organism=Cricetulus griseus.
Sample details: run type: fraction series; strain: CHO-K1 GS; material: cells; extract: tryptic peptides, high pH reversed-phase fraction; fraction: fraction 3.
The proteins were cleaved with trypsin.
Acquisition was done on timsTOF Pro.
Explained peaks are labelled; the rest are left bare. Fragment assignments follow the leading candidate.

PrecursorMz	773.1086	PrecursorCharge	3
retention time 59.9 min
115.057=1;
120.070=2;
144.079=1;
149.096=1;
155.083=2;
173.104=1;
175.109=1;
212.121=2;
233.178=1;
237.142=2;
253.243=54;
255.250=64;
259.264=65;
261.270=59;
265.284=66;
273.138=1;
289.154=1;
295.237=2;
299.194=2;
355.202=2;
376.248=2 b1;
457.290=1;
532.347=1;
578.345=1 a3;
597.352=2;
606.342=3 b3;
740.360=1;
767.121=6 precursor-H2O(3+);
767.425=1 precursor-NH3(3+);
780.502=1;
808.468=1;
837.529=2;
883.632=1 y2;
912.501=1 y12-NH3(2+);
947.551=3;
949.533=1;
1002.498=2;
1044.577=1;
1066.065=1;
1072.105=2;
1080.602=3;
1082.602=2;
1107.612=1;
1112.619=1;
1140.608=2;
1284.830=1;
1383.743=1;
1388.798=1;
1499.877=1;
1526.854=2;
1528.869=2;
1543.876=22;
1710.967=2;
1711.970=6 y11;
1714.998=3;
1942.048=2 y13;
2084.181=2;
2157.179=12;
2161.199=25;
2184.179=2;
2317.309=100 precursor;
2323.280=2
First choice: (tmtpro)-ATEPGGSVNSTEK(tmtpro)K(tmtpro)
How sure: tentative
Observed mass: 2316.304 Da